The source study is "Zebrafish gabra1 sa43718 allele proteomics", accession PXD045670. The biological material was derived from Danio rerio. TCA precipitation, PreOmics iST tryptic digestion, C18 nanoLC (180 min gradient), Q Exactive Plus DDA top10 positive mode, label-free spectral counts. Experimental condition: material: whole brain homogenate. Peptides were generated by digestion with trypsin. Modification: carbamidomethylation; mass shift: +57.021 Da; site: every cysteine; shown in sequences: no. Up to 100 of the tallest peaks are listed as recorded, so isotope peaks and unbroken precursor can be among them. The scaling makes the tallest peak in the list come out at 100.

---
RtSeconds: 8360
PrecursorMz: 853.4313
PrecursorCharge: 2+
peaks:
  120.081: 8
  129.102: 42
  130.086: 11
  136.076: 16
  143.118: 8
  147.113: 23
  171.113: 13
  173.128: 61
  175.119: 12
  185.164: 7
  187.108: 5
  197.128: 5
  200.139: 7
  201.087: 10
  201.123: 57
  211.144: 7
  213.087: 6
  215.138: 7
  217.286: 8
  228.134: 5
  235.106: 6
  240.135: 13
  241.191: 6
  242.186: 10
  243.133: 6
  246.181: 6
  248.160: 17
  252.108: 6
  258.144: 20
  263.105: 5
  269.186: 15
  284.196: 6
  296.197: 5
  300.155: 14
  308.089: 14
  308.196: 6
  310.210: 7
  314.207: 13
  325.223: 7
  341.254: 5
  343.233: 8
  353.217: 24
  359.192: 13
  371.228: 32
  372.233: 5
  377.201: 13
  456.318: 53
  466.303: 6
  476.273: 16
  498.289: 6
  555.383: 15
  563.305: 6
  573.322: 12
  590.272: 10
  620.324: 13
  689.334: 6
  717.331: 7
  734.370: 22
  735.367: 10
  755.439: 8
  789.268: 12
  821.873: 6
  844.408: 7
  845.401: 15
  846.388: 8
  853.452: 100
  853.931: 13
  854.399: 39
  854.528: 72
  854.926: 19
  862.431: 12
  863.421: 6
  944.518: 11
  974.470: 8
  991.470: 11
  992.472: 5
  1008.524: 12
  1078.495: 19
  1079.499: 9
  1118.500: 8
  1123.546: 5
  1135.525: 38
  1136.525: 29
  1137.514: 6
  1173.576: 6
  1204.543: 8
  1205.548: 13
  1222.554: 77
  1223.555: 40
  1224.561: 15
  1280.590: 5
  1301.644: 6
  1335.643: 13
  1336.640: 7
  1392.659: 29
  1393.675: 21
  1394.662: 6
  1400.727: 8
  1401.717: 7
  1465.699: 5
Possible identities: {"SLLGLSGSEQNGSVETK": "99%"}
Mods: none | Mass error: -2.9 ppm | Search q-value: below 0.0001 | From protein: Striatin-3 isoform X1 (strn3, A0A8M2B571) | Location: 201-217 | Precursor neutral mass: 1704.848 Da | Residues the ladder does not order: S1-L2
Matched peaks: [(147.11, "y1"), (248.16, "y2"), (377.20, "y3"), (476.27, "y4"), (563.31, "y5"), (620.32, "y6"), (734.37, "y7"), (862.43, "y8"), (991.47, "y9"), (1078.50, "y10"), (1135.53, "y11"), (1222.55, "y12"), (1335.64, "y13"), (1392.66, "y14"), (201.12, "b2"), (314.21, "b3"), (371.23, "b4"), (129.10, "y1-H2O"), (130.09, "y1-NH3"), (359.19, "y3-H2O"), (844.41, "y8-H2O"), (845.40, "y8-NH3"), (1118.50, "y11-NH3"), (1204.54, "y12-H2O"), (296.20, "b3-H2O"), (353.22, "b4-H2O"), (466.30, "b5-H2O"), (173.13, "a2"), (343.23, "a4"), (143.12, "int(LG-CO)"), (171.11, "int(LG)"), (187.11, "int(SV)"), (240.14, "int(GLS-H2O)"), (258.14, "int(GLS)"), (284.20, "int(LLG)"), (372.23, "b4 M+1"), (735.37, "y7 M+1"), (992.47, "y9 M+1"), (1079.50, "y10 M+1"), (1136.53, "y11 M+1"), (1223.56, "y12 M+1"), (1224.56, "y12 M+2"), (1336.64, "y13 M+1")]